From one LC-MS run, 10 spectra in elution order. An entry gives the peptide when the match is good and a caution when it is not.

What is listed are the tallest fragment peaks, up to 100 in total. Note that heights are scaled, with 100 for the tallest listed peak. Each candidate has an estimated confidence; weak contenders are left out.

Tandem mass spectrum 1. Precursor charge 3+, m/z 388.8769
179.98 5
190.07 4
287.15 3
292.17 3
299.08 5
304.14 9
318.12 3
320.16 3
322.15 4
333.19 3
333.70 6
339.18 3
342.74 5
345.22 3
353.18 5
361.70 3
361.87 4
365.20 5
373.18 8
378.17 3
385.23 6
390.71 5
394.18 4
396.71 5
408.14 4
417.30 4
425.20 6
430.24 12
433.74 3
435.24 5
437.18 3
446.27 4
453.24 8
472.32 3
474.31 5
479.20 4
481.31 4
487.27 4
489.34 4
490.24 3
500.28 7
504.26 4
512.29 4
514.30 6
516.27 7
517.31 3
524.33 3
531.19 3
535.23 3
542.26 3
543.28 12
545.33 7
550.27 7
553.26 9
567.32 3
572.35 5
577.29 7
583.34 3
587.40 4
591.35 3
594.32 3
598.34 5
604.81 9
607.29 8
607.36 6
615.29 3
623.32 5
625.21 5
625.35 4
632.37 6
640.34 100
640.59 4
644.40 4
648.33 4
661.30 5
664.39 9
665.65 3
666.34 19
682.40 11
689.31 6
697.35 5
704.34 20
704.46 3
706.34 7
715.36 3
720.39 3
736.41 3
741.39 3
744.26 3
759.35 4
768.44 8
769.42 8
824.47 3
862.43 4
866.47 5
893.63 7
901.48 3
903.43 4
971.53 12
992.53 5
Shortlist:
* KGFKPGLDM[Oxidation]R	90%
Bond coverage: 6 of 9
Peak labels:
322.15  y2
437.18  y3
550.27  y4
607.29  y5
304.14  y5++
704.34  y6
333.19  b3
373.18  y3-CH4SO
543.28  y5-CH4SO
640.34  y6-CH4SO
598.34  b6-NH3

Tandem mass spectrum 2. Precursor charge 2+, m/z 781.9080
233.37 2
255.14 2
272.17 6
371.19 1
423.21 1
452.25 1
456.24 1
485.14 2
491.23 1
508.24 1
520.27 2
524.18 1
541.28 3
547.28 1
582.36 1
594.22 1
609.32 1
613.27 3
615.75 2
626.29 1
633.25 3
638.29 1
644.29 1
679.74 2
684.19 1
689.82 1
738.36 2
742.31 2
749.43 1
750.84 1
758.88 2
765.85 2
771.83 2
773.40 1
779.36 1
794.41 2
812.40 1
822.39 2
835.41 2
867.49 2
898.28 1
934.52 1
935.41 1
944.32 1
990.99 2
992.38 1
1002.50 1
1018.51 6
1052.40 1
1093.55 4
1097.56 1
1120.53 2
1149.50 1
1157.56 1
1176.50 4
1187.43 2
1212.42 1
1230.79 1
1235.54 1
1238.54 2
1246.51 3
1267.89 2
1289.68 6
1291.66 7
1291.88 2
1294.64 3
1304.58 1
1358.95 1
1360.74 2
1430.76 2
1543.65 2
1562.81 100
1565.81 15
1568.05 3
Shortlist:
* TTAPVPEPTKPGDPR	90%
Bond coverage: 6 of 14
Peak labels:
272.17  y2
541.28  y5
1093.55  y10
547.28  y10++
1289.68  y12
1360.74  y13
371.19  b4
1291.66  b13
452.25  b5-H2O
773.40  parent-NH3++
1562.81  parent

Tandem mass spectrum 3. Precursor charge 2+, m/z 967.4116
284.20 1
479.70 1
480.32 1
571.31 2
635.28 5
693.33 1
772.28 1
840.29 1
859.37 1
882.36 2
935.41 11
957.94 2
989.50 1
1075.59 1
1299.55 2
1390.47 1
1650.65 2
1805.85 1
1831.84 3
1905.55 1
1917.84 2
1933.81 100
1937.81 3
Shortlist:
* GIIIM[Oxidation]GEDDDSHPSEM[Oxidation]R	90%
Bond coverage: 4 of 16
Peak labels:
635.28  y5
859.37  y7
1650.65  y14
882.36  y15++
284.20  b3
1299.55  b12
480.32  b5-CH4SO
935.41  parent-CH4SO++
1933.81  parent

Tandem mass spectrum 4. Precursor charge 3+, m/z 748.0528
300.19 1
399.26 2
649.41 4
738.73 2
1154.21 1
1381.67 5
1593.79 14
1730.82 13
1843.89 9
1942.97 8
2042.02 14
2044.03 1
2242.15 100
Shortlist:
* SIVVIHPDTGRELSPEEAHR	90%
Bond coverage: 6 of 19
Peak labels:
1381.67  y12
1593.79  y14
1730.82  y15
1843.89  y16
1942.97  y17
2042.02  y18
300.19  b3
399.26  b4
649.41  b6
2242.15  parent

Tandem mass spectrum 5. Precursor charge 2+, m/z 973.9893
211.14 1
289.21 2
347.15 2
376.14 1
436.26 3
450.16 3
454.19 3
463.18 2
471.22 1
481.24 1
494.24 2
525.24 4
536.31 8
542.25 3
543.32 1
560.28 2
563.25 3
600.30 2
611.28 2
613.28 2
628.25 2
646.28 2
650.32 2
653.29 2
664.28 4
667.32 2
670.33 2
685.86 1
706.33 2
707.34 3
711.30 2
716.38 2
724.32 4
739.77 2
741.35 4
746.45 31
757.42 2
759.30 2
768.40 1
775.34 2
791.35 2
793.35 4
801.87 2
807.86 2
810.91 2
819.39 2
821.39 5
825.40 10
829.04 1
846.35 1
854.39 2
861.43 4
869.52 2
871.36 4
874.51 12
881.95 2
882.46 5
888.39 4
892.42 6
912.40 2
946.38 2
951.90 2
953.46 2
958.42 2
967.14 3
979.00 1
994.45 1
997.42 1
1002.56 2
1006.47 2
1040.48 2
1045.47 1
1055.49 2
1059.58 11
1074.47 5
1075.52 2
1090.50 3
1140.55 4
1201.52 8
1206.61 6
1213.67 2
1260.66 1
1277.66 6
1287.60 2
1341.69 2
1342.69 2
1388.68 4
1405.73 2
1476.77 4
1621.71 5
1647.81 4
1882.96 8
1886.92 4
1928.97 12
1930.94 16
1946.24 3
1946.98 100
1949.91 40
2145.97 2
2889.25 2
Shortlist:
* ANIGDAQAM[Oxidation]GQQPITFLR	99%
Bond coverage: 9 of 17
Peak labels:
536.31  y4
746.45  y6
874.51  y7
1002.56  y8
1059.58  y9
1206.61  y10
1277.66  y11
1405.73  y12
1476.77  y13
471.22  b5
542.25  b6
741.35  b8
888.39  b9
1201.52  b12
1213.67  y11-CH4SO
1260.66  y11-NH3
1388.68  y12-NH3
454.19  b5-NH3
525.24  b6-NH3
653.29  b7-NH3
724.32  b8-NH3
871.36  b9-NH3

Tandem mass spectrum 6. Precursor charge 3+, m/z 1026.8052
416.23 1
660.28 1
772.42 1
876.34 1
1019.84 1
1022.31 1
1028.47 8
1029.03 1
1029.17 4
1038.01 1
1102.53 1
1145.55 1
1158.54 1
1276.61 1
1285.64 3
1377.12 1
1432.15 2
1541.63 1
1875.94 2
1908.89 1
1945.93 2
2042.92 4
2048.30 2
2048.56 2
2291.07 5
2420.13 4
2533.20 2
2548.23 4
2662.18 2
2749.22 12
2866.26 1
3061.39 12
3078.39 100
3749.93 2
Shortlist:
* TNISDEESEQATEM[Oxidation]LVHNAQNLM[Oxidation]QSVK	60%
Peak labels:
1285.64  y11
1945.93  y17
1145.55  y20++
1432.15  y25++
660.28  b6
876.34  b8
3078.39  parent

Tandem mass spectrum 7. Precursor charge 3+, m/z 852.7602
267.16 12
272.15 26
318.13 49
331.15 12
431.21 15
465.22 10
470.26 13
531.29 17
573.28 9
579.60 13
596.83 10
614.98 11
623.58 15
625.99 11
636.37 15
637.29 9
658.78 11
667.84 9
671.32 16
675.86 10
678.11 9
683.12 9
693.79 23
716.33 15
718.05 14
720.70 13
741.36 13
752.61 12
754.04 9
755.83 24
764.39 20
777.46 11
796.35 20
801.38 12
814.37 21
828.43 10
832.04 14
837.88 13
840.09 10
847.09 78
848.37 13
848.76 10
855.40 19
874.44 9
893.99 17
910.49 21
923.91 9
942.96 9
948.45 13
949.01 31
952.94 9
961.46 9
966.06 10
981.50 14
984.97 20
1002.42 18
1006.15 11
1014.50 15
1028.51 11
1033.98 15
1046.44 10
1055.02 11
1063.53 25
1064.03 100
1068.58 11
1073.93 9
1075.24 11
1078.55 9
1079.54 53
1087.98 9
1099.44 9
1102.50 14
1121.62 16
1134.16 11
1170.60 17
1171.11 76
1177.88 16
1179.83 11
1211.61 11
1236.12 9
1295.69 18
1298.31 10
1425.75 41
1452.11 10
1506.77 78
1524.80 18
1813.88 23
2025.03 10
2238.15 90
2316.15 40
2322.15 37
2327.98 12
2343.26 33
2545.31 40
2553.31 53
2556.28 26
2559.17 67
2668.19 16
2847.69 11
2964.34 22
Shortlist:
* SETITEEELVGLM[Oxidation]NKFVEDTKK	90%
Bond coverage: 6 of 21
Peak labels:
1425.75  y12
1524.80  y13
2025.03  y17
1063.53  y18++
1170.60  y20++
318.13  b3
431.21  b4
675.86  y11-H2O++
1506.77  y13-H2O
1055.02  y18-NH3++
2322.15  y20-H2O
847.09  parent-NH3+++
2556.28  parent

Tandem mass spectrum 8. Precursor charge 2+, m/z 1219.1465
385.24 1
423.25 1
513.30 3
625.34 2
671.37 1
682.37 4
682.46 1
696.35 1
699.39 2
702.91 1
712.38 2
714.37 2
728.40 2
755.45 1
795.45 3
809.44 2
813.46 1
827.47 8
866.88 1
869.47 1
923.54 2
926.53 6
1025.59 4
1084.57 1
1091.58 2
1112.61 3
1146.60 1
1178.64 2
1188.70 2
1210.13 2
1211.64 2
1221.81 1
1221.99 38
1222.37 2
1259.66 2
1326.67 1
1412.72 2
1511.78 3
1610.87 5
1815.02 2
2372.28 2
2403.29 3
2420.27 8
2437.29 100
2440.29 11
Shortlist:
* ISALQSAGVVVSM[Oxidation]SPAQLGTTIYK	99%
Bond coverage: 13 of 23
Peak labels:
625.34  y5
682.37  y6
795.45  y7
923.54  y8
1178.64  y11
1412.72  y13
1511.78  y14
1610.87  y15
385.24  b4
513.30  b5
671.37  b7
728.40  b8
827.47  b9
926.53  b10
1025.59  b11
1112.61  b12
1259.66  b13
809.44  b9-H2O
1210.13  parent-H2O++
2437.29  parent

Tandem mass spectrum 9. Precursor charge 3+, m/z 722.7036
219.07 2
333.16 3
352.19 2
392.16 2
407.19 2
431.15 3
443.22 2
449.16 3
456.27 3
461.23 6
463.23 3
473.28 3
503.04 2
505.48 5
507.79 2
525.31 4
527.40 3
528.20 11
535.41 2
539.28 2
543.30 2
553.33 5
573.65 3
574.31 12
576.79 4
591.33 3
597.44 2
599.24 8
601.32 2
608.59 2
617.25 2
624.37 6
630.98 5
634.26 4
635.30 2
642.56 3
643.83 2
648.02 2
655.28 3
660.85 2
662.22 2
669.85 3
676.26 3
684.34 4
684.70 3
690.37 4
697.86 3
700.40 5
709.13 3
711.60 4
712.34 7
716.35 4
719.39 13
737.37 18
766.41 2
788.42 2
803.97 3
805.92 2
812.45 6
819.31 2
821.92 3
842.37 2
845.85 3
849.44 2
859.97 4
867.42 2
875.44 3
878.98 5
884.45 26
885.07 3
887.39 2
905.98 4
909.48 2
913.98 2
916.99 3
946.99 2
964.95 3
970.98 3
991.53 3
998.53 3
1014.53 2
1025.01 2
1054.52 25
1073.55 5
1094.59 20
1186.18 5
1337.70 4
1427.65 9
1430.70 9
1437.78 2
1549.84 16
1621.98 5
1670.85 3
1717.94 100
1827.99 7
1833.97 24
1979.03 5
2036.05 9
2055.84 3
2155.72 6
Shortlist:
* EGFDPAIVKDPLFYLDAQK	90%
Bond coverage: 9 of 18
Peak labels:
461.23  y4
574.31  y5
737.37  y6
884.45  y7
1094.59  y9
1337.70  y11
1549.84  y13
1717.94  y15
916.99  y16++
449.16  b4
617.25  b6
443.22  y4-H2O
867.42  y7-NH3
539.28  y9-NH3++
660.85  y11-NH3++
766.41  y13-H2O++
431.15  b4-H2O
528.20  b5-H2O
599.24  b6-H2O
712.34  b7-H2O
1054.52  b10-H2O
576.79  b11-NH3++

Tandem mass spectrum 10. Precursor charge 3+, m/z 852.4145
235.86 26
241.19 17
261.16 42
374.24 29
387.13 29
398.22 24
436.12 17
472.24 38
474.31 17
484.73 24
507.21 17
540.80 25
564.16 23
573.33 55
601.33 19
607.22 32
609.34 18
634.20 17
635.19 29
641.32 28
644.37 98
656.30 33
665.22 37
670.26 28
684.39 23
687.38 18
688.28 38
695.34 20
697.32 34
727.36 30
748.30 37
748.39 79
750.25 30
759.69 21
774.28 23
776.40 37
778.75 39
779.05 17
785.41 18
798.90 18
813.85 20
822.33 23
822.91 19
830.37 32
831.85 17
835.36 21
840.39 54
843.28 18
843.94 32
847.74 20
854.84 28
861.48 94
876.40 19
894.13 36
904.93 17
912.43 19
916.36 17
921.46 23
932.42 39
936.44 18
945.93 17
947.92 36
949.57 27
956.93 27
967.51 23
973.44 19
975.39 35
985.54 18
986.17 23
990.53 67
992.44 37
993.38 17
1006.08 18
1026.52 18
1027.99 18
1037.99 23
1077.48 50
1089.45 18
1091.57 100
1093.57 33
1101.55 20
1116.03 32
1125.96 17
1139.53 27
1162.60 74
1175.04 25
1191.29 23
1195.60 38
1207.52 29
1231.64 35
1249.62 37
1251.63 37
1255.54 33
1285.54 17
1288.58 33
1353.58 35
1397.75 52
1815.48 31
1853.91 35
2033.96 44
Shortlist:
* LFAQLAGDDM[Oxidation]EVSATELM[Oxidation]NILNK	90%
Bond coverage: 11 of 22
Peak labels:
374.24  y3
748.39  y6
861.48  y7
990.53  y8
1091.57  y9
1162.60  y10
1249.62  y11
261.16  b2
573.33  b5
644.37  b6
1207.52  b11
1231.64  y11-H2O
947.92  y17-NH3++
1139.53  y21-NH3++
1288.58  b12-H2O

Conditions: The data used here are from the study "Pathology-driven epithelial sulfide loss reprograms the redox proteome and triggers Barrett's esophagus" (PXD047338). Organism of origin: Homo sapiens. Proteins were digested with trypsin. MS instrument: timsTOF Pro 2.